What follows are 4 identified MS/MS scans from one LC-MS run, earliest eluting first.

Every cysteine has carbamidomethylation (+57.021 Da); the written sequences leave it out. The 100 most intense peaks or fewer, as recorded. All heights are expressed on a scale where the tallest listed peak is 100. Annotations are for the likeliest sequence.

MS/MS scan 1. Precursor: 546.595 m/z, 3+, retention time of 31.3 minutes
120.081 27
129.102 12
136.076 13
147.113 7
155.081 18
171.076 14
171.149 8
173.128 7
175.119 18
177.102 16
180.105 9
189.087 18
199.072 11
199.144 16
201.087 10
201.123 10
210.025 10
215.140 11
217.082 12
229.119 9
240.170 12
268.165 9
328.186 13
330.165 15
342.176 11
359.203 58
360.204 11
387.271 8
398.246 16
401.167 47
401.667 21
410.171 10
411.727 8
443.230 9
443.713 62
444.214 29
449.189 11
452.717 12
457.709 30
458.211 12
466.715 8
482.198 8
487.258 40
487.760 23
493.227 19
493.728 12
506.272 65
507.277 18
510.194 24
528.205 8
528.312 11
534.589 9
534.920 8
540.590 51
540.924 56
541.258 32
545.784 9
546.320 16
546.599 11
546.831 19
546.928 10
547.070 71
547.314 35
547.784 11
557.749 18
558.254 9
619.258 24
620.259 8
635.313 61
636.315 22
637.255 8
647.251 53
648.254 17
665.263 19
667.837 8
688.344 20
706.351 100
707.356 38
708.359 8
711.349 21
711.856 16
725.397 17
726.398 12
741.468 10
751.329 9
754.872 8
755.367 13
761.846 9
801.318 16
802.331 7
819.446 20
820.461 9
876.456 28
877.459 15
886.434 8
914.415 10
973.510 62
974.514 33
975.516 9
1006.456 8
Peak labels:
imm F	120.081
internal-PG	155.081
y1	175.119
y3 2+	180.105
a2	189.087
b2-H2O	199.072
internal-AE	201.087
b2	217.082
internal-PGI	268.165
y3-NH3	342.176
y3	359.203
y3 isotope	360.204
b8-H2O 2+	401.167
b8-H2O 2+ isotope	401.667
b8 2+	410.171
internal-SSHH	449.189
b9-H2O 2+	457.709
b9-H2O 2+ isotope	458.211
b9 2+	466.715
y9 2+	487.258
y9 2+ isotope	487.760
b10-H2O 2+	493.227
b10-H2O 2+ isotope	493.728
y4	506.272
y4 isotope	507.277
b5-H2O	510.194
b5	528.205
prec-H2O 3+	540.590
prec-NH3 3+	540.924
prec-NH3 3+ isotope	541.258
b11-H2O 2+	557.749
b11-H2O 2+ isotope	558.254
y5	635.313
y5 isotope	636.315
b6-H2O	647.251
b6-H2O isotope	648.254
b6	665.263
y12 2+	667.837
y6-H2O	688.344
y6	706.351
y6 isotope	707.356
y6 2nd isotope	708.359
y13 2+	711.349
y13 2+ isotope	711.856
y14 2+	754.872
y8	876.456
y8 isotope	877.459
b9-H2O	914.415
y9	973.510
y9 isotope	974.514
y9 2nd isotope	975.516
Top hit: ESSSHHPGIAEFPSR (confidence 0.99)
PTMs: none | Matched intensity: 64% | Precursor neutral mass: 1636.763 Da

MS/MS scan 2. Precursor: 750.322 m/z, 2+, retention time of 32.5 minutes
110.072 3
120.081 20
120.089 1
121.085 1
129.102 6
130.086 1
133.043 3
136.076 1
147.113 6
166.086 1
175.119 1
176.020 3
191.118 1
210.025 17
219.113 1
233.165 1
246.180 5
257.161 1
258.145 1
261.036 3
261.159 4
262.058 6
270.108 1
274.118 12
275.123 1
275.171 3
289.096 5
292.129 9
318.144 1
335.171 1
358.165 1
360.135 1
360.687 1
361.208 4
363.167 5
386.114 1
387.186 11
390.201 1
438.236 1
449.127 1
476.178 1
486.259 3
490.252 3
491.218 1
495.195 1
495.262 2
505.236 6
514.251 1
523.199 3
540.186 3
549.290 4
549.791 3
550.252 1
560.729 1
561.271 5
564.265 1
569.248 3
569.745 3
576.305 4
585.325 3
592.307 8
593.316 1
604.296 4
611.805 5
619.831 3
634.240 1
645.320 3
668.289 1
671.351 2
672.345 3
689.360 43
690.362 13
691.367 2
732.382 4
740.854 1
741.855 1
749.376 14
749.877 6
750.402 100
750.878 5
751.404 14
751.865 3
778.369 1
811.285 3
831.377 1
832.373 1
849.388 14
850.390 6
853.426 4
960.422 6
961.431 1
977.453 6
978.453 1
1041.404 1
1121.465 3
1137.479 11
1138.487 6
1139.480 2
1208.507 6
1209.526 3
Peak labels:
imm F	120.081
imm F isotope	121.085
y1-H2O	129.102
y1-NH3	130.086
imm C(cam)	133.043
imm Y	136.076
y1	147.113
internal-FA-CO	191.118
internal-FA	219.113
y2-H2O	257.161
y2-NH3	258.145
b3-H2O	274.118
b3-H2O isotope	275.123
y2	275.171
internal-CQ	289.096
b3	292.129
internal-PGY	318.144
a4	335.171
internal-ACQ	360.135
b4	363.167
y3	438.236
internal-CQC	449.127
y4	495.262
b5	523.199
y9-NH3 2+	560.729
y9 2+	569.248
y9 2+ isotope	569.745
y5	592.307
y5 isotope	593.316
y6-NH3	672.345
y6	689.360
y6 isotope	690.362
y6 2nd isotope	691.367
b7	811.285
y7-NH3	832.373
y7	849.388
y7 isotope	850.390
y8-NH3	960.422
y8-NH3 isotope	961.431
y8	977.453
y8 isotope	978.453
y9	1137.479
y9 isotope	1138.487
y9 2nd isotope	1139.480
y10	1208.507
Top hit: GSFACQCPPGYQK (confidence 0.99)
PTMs: only the fixed ones | Matched intensity: 45% | Precursor neutral mass: 1498.629 Da

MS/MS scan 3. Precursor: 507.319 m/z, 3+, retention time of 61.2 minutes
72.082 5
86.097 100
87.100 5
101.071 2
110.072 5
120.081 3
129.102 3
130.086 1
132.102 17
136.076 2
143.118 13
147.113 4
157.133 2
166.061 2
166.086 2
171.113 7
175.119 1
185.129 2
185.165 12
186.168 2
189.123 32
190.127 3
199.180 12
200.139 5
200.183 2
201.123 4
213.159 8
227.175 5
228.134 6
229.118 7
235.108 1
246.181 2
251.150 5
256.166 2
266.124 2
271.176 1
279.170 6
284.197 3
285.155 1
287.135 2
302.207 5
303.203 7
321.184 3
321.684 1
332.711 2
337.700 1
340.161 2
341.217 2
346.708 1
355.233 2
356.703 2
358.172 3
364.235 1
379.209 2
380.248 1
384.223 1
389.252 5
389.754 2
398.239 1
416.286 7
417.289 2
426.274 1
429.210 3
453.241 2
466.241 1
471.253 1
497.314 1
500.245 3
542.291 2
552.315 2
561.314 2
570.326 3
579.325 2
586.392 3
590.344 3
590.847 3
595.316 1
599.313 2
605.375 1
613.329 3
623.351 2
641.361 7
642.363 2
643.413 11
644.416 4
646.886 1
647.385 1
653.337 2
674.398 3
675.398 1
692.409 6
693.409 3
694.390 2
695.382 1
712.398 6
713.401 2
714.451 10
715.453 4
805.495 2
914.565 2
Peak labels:
imm V	72.082
imm L/I	86.097
imm L/I isotope	87.100
imm Q	101.071
imm H	110.072
y1-H2O	129.102
y1-NH3	130.086
internal-GI-CO	143.118
y1	147.113
internal-LA-CO	157.133
internal-GI	171.113
internal-LA	185.129
a2	199.180
a2 isotope	200.183
internal-SL	201.123
b2	227.175
internal-GGI	228.134
y2	246.181
internal-IH	251.150
internal-HQ	266.124
y3	303.203
b6-H2O 2+	337.700
internal-GGII	341.217
b6 2+	346.708
internal-LIH	364.235
internal-IHQ	379.209
y4	416.286
y4 isotope	417.289
internal-IHQS	466.241
y6	586.392
y12 2+	590.344
y12 2+ isotope	590.847
b5	605.375
y7	643.413
y7 isotope	644.416
y13 2+	646.886
y13 2+ isotope	647.385
b6-H2O	674.398
b6-H2O isotope	675.398
b6	692.409
b6 isotope	693.409
y8	714.451
y8 isotope	715.453
b7	805.495
y10	914.565
Top hit: LLIHQSLAGGIIGVK picked at isotope +1 (confidence 0.90)
PTMs: none | Matched intensity: 58% | Precursor neutral mass: 1518.935 Da (M+1 peak)
Likely co-fragmented peptide: LVAASQAALGL [z=2] - y1 132.102, y2 189.123, b2 213.159, b3 284.197, y3 302.207, b4 355.233, b6 570.326, b7 641.361, b8 712.398

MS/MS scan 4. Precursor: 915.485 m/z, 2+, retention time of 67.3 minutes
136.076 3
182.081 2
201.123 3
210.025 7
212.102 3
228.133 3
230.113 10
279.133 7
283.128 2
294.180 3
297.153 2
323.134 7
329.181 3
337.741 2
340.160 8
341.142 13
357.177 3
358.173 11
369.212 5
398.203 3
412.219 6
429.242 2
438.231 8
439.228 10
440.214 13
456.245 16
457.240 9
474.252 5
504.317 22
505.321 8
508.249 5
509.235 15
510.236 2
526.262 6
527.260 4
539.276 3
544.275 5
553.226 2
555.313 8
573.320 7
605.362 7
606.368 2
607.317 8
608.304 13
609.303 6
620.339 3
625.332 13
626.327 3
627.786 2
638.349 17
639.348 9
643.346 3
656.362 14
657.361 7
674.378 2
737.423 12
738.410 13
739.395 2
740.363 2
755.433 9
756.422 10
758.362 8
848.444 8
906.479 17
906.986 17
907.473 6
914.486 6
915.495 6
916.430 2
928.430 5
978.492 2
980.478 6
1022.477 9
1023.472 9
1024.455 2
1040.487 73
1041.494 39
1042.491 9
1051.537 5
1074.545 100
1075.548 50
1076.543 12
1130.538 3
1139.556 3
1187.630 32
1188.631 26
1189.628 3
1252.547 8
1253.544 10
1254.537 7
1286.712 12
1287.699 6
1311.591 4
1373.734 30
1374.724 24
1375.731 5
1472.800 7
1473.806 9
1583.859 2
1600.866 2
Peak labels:
b2-H2O	212.102
internal-QV	228.133
b2	230.113
y2	294.180
internal-TQV	329.181
b3-H2O	340.160
b3-NH3	341.142
b3	358.173
b4-H2O	439.228
b4-NH3	440.214
b4	457.240
y4	504.317
y4 isotope	505.321
b5-H2O	526.262
b5-H2O isotope	527.260
b5	544.275
y5	605.362
y5 isotope	606.368
b6-H2O	625.332
b6	643.346
b7-H2O	738.410
b7-NH3	739.395
b7	756.422
y8	848.444
prec-H2O 2+	906.479
prec-H2O 2+ isotope	906.986
y10	1074.545
y10 isotope	1075.548
y10 2nd isotope	1076.543
y11	1187.630
y11 isotope	1188.631
y11 2nd isotope	1189.628
y12	1286.712
y13	1373.734
y14	1472.800
y14 isotope	1473.806
y15	1600.866
Top hit: QTQVSVLPEGGETPLFK (confidence 0.99)
PTMs: none | Matched intensity: 51% | Precursor neutral mass: 1828.955 Da

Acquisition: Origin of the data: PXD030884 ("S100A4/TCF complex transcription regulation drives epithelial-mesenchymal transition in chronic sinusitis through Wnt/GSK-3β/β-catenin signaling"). organism=Homo sapiens. Enzyme: trypsin. Setup: Q Exactive HF, HCD.